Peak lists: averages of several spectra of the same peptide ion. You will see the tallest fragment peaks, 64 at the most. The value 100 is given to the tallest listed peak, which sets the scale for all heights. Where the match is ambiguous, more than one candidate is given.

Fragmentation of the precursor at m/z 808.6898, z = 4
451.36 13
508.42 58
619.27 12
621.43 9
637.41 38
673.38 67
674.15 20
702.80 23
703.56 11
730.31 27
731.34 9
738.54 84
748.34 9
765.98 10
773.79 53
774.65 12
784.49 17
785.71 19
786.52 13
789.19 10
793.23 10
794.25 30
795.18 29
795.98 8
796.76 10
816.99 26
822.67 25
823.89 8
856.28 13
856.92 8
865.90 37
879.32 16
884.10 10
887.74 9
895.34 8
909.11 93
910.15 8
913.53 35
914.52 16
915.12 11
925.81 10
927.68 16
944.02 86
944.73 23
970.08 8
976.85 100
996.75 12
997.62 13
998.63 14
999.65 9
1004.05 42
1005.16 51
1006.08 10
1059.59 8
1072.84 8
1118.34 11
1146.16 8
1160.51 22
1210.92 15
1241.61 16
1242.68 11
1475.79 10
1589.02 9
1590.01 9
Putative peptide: [iTRAQ8plex]-YMVDAIDEYAIGQLK[iTRAQ8plex]EFEGK[iTRAQ8plex]
How sure: 99%
Next best: none in contention
Matched intensity: 39% | Bond coverage: 12 of 19
Assigned peaks: y1 = 451.36; y2 = 508.42; y3 = 637.41; y6++ = 673.38; b10++ = 738.54; y4 = 784.49; y8++ = 794.25; y9++ = 822.67; y10++ = 879.32; b13++ = 887.74; y5 = 913.53; b14++ = 944.02; b6 = 997.62; y14++ = 1118.34; b15++ = 1160.51; b8 = 1241.61; b8 M+1 = 1242.68; b10 = 1475.79

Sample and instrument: Taxonomy: Arabidopsis thaliana. Fragmentation technique: CID. The fragment scans are low resolution (about ±0.5 m/z).